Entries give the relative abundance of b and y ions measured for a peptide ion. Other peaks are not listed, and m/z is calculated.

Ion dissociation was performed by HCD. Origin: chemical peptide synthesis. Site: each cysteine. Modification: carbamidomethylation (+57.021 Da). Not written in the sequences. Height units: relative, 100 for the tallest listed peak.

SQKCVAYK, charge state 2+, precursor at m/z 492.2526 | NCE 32
147.113 / 54 <y1>
216.098 / 44 <b2>
310.176 / 38 <y2>
344.193 / 3 <b3>
381.213 / 25 <y3>
384.707 / 19 <y6^2>
448.737 / 6 <y7^2>
480.282 / 17 <y4>
504.223 / 9 <b4>
603.292 / 8 <b5>
640.312 / 71 <y5>
674.329 / 15 <b6>
768.407 / 100 <y6>
837.392 / 6 <b7>

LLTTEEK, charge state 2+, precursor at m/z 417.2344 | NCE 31
147.113 / 10 <y1>
227.175 / 18 <b2>
276.155 / 25 <y2>
405.198 / 11 <y3>
506.246 / 15 <y4>
607.293 / 100 <y5>
720.377 / 29 <y6>

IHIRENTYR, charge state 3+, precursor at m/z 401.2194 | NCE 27
175.119 / 5 <y1>
251.150 / 13 <b2>
338.182 / 3 <y2>
419.712 / 9 <y6^2>
476.254 / 100 <y7^2>
544.783 / 76 <y8^2>
553.273 / 1 <y4>
682.315 / 3 <y5>

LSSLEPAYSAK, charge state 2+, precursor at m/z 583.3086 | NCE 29
147.113 / 8 <y1>
201.123 / 35 <b2>
218.150 / 3 <y2>
270.145 / 28 <y5^2>
288.155 / 7 <b3>
305.182 / 8 <y3>
318.671 / 5 <y6^2>
401.239 / 2 <b4>
439.735 / 2 <y8^2>
468.245 / 6 <y4>
530.282 / 5 <b5>
539.282 / 3 <y5>
636.335 / 100 <y6>
765.378 / 35 <y7>
878.462 / 16 <y8>
965.494 / 45 <y9>
1052.526 / 26 <y10>

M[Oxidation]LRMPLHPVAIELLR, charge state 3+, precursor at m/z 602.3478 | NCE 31
175.119 / 15 <y1>
274.638 / 2 <b4^2>
288.203 / 3 <y2>
323.164 / 2 <b5^2>
379.706 / 2 <b6^2>
401.287 / 8 <y3>
417.228 / 3 <b3>
448.236 / 58 <b7^2>
455.790 / 95 <y8^2>
496.762 / 7 <b8^2>
524.319 / 10 <y9^2>
530.330 / 12 <y4>
546.296 / 13 <b9^2>
548.268 / 8 <b4>
581.815 / 10 <b10^2>
629.388 / 1 <y11^2>
638.357 / 4 <b11^2>
643.414 / 19 <y5>
694.908 / 1 <y12^2>
702.878 / 8 <b12^2>
714.451 / 82 <y6>
758.405 / 73 <b6>
759.420 / 33 <b13^2>
813.519 / 26 <y7>
895.464 / 60 <b7>
910.572 / 100 <y8>
1047.631 / 1 <y9>

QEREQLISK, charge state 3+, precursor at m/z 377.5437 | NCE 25
147.113 / 32 <y1>
174.118 / 6 <y3^2>
230.660 / 3 <y4^2>
234.145 / 100 <y2>
272.130 / 2 <b4^2>
336.159 / 5 <b5^2>
347.229 / 75 <y3>
392.701 / 2 <b6^2>
414.210 / 2 <b3>
437.261 / 14 <y7^2>
460.313 / 27 <y4>
492.759 / 14 <b8^2>
501.783 / 20 <y8^2>
543.252 / 40 <b4>
588.372 / 2 <y5>
671.311 / 7 <b5>
784.395 / 6 <b6>

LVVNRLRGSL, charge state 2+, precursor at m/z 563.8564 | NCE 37
132.102 / 5 <y1>
213.160 / 17 <b2>
219.134 / 7 <y2>
426.282 / 7 <b7^2>
432.257 / 3 <y4>
454.793 / 2 <b8^2>
457.780 / 3 <y8^2>
498.309 / 5 <b9^2>
507.314 / 100 <y9^2>
545.341 / 4 <y5>
582.372 / 2 <b5>
914.553 / 2 <y8>

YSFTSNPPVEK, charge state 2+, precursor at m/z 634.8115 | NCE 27
147.113 / 7 <y1>
251.103 / 33 <b2>
276.155 / 7 <y2>
375.224 / 2 <y3>
398.171 / 4 <b3>
472.277 / 11 <y4>
499.219 / 8 <b4>
509.764 / 14 <y9^2>
569.329 / 100 <y5>
683.372 / 26 <y6>
700.294 / 6 <b6>
770.404 / 59 <y7>
871.452 / 67 <y8>
1018.520 / 51 <y9>
1105.552 / 29 <y10>

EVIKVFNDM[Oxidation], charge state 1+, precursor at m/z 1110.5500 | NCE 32
166.053 / 3 <y1>
229.118 / 56 <b2>
281.080 / 11 <y2>
342.202 / 28 <b3>
395.123 / 7 <y3>
470.297 / 27 <b4>
542.192 / 10 <y4>
569.366 / 100 <b5>
641.260 / 7 <y5>
716.434 / 32 <b6>
769.355 / 20 <y6>
830.477 / 7 <b7>
882.439 / 12 <y7>
945.504 / 12 <b8>

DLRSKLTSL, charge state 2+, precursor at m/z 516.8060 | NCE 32
132.102 / 17 <y1>
219.134 / 67 <y2>
229.118 / 4 <b2>
300.677 / 2 <b5^2>
320.182 / 14 <y3>
357.219 / 12 <b6^2>
385.219 / 12 <b3>
402.751 / 15 <y7^2>
407.743 / 28 <b7^2>
451.259 / 29 <b8^2>
459.293 / 100 <y8^2>
472.251 / 5 <b4>
561.361 / 1 <y5>
600.346 / 40 <b5>
648.393 / 4 <y6>
713.430 / 46 <b6>
804.494 / 4 <y7>
814.478 / 24 <b7>
901.510 / 5 <b8>